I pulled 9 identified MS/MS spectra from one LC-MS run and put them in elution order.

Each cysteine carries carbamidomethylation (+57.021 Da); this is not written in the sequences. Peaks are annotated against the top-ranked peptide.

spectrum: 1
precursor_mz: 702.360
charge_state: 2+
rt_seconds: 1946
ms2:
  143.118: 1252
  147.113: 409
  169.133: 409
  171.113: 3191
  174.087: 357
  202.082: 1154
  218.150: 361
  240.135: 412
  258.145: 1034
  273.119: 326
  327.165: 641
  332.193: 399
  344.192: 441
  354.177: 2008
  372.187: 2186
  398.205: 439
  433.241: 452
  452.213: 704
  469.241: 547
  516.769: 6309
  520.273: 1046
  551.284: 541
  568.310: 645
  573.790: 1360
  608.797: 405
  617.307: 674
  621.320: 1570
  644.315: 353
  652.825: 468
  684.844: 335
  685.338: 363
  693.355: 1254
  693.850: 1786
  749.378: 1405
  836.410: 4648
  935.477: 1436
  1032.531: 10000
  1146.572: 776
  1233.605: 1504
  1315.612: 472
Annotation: y1 147.113; y2 218.150; y3 332.193; y4 433.241; y5 520.273; y6 621.320; y7 749.378; y8 836.410; y9 935.477; y10 1032.531; y10++ 516.769; y11 1146.572; y11++ 573.790; y12 1233.605; y12++ 617.307; y13++ 652.825; b2 171.113; b3 258.145; b4 372.187; b5 469.241; b6 568.310; y12-NH3++ 608.797; y13-NH3++ 644.315; b3-H2O 240.135; b4-H2O 354.177; b5-NH3 452.213; b6-NH3 551.284; a2 143.118; a4 344.192; precursor-H2O++ 693.355; precursor-NH3++ 693.850; int SN-CO 174.087; int SN 202.082; int ASN 273.119; int SNPV 398.205
Call: VASNPVSQTSTNAK
P(correct): 0.99

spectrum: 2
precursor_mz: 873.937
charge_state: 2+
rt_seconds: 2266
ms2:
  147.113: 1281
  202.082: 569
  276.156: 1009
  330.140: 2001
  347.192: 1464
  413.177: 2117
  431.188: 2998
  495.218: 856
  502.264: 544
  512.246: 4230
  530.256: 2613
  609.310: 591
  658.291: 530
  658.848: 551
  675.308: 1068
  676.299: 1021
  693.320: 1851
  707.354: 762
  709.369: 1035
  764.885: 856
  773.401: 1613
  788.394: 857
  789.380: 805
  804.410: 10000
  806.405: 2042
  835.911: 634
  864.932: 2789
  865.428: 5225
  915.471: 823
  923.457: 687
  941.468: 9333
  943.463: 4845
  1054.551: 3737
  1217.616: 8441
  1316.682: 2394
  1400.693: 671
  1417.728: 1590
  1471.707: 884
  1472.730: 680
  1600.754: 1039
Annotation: y1 147.113; y2 276.156; y3 347.192; y7 707.354; y8 804.410; y9 941.468; y10 1054.551; y11 1217.616; y11++ 609.310; y12 1316.682; y12++ 658.848; y13 1417.728; y13++ 709.369; y14++ 773.401; b2 202.082; b3 330.140; b4 431.188; b5 530.256; b6 693.320; b7 806.405; b8 943.463; b14 1471.707; b15 1600.754; y9-H2O 923.457; y14-NH3++ 764.885; b4-H2O 413.177; b5-H2O 512.246; b6-H2O 675.308; b6-NH3 676.299; b7-H2O 788.394; b7-NH3 789.380; a5 502.264; a8 915.471; precursor-H2O++ 864.932; precursor-NH3++ 865.428
Call: SNQTVYIHPSSSVAEK
P(correct): 0.99

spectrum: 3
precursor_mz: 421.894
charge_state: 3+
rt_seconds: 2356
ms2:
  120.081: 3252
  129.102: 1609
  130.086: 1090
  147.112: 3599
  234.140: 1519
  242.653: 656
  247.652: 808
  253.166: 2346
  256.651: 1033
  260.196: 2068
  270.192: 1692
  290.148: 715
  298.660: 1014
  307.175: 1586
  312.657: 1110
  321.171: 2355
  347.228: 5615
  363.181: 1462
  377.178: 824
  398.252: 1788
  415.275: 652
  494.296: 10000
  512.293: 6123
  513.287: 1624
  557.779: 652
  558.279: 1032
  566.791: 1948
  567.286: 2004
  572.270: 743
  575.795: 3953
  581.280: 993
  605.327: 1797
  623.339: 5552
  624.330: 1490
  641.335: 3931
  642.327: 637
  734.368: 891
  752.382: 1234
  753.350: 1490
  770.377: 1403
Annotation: y1 147.112; y2 260.196; y3 347.228; y4 494.296; y4++ 247.652; y5 623.339; y6 752.382; y9++ 575.795; b2 270.192; b3 398.252; b4 512.293; b4++ 256.651; b5 641.335; b5++ 321.171; b6 770.377; y1-H2O 129.102; y1-NH3 130.086; y5-H2O 605.327; y6-H2O 734.368; y9-H2O++ 566.791; y9-NH3++ 567.286; b2-NH3 253.166; b5-NH3++ 312.657; b6-NH3 753.350; b6-NH3++ 377.178; immonium F 120.081
Call: IRQNEEFSLK
P(correct): 0.99

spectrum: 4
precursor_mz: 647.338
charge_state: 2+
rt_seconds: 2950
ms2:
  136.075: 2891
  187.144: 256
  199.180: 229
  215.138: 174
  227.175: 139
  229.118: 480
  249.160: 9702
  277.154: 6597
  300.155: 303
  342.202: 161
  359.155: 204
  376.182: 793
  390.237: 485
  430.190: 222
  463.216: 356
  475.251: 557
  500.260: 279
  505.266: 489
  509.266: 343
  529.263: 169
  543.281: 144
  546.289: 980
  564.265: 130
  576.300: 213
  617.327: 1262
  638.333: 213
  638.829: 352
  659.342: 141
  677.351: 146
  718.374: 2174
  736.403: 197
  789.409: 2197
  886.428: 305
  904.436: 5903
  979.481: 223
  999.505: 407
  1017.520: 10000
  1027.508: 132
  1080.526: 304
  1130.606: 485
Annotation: y3 376.182; y4 475.251; y5 546.289; y6 617.327; y7 718.374; y8 789.409; y9 904.436; y10 1017.520; y10++ 509.266; y11 1130.606; b2 277.154; b3 390.237; b4 505.266; b5 576.300; b6 677.351; y3-NH3 359.155; y5-NH3 529.263; y9-H2O 886.428; y10-H2O 999.505; y10-H2O++ 500.260; b6-H2O 659.342; a2 249.160; precursor-H2O++ 638.333; precursor-NH3++ 638.829; int II-CO 199.180; int II 227.175; int ID 229.118; int IDA 300.155; int IID 342.202; immonium Y 136.075
Call: YIIDATAAVNDK
P(correct): 0.99

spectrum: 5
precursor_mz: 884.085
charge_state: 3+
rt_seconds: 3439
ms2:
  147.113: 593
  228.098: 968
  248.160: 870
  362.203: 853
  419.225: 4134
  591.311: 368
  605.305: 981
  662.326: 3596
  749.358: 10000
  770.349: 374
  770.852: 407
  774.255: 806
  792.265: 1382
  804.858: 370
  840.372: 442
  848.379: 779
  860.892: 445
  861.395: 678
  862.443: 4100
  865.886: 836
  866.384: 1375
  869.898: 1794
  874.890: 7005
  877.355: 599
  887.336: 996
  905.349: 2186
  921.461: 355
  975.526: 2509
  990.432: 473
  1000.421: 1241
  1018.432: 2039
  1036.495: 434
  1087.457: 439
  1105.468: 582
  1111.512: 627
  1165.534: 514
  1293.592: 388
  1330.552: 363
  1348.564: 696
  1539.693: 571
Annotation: y5 591.311; y9 921.461; y10 1036.495; y11 1165.534; y12 1293.592; b10 1111.512
Call: NQAPSHDFTIFVQEDGSSVSTLDR
P(correct): 0.90

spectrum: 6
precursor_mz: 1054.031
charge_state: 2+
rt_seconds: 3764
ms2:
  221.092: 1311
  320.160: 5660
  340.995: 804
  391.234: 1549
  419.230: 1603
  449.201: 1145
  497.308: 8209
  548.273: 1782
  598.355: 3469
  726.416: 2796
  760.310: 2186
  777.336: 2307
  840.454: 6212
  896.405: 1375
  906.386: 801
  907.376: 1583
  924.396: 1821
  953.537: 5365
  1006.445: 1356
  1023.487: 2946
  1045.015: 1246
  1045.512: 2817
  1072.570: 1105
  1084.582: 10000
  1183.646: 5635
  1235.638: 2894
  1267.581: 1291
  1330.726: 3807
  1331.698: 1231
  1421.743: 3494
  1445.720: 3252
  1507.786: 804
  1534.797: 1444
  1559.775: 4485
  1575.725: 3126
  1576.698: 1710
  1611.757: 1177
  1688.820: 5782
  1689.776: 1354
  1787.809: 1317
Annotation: y5 497.308; y6 598.355; y8 726.416; y9 840.454; y10 953.537; y11 1084.582; y12 1183.646; y13 1330.726; y14 1445.720; y15 1559.775; y16 1688.820; b2 221.092; b3 320.160; b4 419.230; b5 548.273; b7 777.336; b8 924.396; b9 1023.487; b11 1267.581; b7-NH3 760.310; b8-H2O 906.386; b8-NH3 907.376; b9-NH3 1006.445; b16-H2O 1689.776; a4 391.234; precursor-H2O++ 1045.015; precursor-NH3++ 1045.512
Call: YGVVENDFVMLNGATPGPVK
P(correct): 0.99

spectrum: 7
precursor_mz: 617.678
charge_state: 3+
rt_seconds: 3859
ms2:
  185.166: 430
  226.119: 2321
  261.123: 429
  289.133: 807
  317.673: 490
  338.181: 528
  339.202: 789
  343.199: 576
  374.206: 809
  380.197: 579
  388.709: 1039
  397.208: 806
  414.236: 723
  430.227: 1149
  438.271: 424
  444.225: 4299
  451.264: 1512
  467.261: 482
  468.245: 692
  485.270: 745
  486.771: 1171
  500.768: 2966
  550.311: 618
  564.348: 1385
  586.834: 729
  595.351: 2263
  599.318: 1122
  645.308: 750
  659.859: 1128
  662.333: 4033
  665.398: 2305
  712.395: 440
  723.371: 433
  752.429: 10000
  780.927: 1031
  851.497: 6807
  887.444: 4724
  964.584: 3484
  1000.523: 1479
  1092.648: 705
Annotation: y2 338.181; y3 451.264; y4 564.348; y5 665.398; y6 752.429; y7 851.497; y8 964.584; y9 1092.648; y10++ 595.351; b2 289.133; b5 662.333; b6++ 380.197; b7 887.444; b7++ 444.225; b8 1000.523; b8++ 500.768; y10-NH3++ 586.834; b5-NH3 645.308; int PQ 226.119; int PY 261.123; int LPQ 339.202; int PYL 374.206; int PQIV 438.271; int PYLPQ 599.318
Call: CKPYLPQIVSTILYR
P(correct): 0.99

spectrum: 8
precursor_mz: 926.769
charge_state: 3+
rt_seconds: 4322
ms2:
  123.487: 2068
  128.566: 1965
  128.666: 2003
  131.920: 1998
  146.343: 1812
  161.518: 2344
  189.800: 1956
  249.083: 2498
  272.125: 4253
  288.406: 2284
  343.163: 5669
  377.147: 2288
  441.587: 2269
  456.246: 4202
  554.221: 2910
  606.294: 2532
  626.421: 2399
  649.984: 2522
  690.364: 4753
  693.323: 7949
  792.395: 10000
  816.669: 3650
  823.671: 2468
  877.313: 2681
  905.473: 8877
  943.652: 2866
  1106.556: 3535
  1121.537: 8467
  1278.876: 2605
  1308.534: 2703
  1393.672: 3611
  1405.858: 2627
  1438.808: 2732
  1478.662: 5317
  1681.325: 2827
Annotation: y5 606.294; y6 693.323; y7 792.395; y8 905.473; y10 1121.537; b3 272.125; b4 343.163; b5 456.246
Call: GDVALNQSSNWQDELSELVSEQAMK
P(correct): 0.90

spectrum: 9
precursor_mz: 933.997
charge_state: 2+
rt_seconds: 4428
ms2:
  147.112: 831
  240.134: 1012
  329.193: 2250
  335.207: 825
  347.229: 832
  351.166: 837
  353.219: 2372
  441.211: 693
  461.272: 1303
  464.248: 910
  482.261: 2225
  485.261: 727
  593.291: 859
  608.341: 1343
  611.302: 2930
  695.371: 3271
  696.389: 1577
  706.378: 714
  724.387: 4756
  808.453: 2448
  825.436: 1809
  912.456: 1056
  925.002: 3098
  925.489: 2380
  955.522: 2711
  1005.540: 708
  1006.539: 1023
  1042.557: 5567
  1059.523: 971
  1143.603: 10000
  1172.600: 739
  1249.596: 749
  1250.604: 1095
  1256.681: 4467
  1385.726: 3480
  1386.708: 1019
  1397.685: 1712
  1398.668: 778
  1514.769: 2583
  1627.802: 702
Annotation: y1 147.112; y3 347.229; y4 461.272; y5 608.341; y6 695.371; y7 808.453; y8 955.522; y9 1042.557; y10 1143.603; y11 1256.681; y12 1385.726; y13 1514.769; b2 240.134; b3 353.219; b4 482.261; b5 611.302; b6 724.387; b7 825.436; b8 912.456; b9 1059.523; b3-H2O 335.207; b4-H2O 464.248; b5-H2O 593.291; b6-H2O 706.378; a6 696.389; precursor-NH3++ 925.489; int LEEI 485.261
Call: [Gln->pyro-Glu]-QKLEEITSFLSFNSLK
P(correct): 0.99

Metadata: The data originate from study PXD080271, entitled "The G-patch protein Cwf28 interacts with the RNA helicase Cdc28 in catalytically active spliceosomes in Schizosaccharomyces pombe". Source organism: Schizosaccharomyces pombe. Sample details: strain: h- cwf28-TAP::KanMX4; genotype: Cwf28 C-terminally TAP-tagged; material: tandem affinity purification eluate from cells; treatment: bait: Cwf28-TAP; medium: YE + 5S, 32 °C; extract: tandem affinity purification, tryptic digest. Peptides were generated by digestion with trypsin. Spectra were recorded on LTQ Orbitrap Elite using HCD fragmentation.